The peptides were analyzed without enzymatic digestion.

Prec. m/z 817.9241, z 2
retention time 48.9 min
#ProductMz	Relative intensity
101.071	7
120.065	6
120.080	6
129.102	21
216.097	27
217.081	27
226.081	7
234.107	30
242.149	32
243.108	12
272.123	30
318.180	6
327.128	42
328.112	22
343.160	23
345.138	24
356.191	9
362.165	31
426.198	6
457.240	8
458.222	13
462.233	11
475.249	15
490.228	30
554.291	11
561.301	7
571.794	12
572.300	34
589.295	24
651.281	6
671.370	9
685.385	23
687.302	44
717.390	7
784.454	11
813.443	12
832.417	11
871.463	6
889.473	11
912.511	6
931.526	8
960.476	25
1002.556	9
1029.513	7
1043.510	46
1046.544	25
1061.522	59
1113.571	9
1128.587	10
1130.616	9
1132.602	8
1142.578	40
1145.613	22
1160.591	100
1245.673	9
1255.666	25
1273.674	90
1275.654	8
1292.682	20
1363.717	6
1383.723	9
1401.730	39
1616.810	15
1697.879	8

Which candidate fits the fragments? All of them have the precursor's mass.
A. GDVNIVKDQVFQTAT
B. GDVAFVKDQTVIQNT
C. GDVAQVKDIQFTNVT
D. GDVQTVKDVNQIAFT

B

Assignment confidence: confident
Ions assigned: 101.07 Imm-Q, 120.07 y1, 120.08 Imm-F, 216.10 y2-H2O, 217.08 y2-NH3, 234.11 y2, 242.15 int. IQ, 243.11 int. QN, 272.12 b3, 318.18 int. VAF, 343.16 b4, 345.14 y3-NH3, 356.19 int. IQN, 362.17 y3, 457.24 y4-H2O, 458.22 y4-NH3, 462.23 a5, 475.25 y4, 490.23 b5, 561.30 a6, 571.79 b11-H2O^2, 589.30 b6, 717.39 b7, 832.42 b8, 960.48 b9, 1029.51 y9-NH3, 1043.51 b10-H2O, 1046.54 y9, 1061.52 b10, 1128.59 y10-NH3, 1132.60 a11, 1142.58 b11-H2O, 1145.61 y10, 1160.59 b11, 1245.67 a12, 1255.67 b12-H2O, 1273.67 b12, 1275.65 y11-NH3, 1292.68 y11, 1363.72 y12, 1383.72 b13-H2O, 1401.73 b13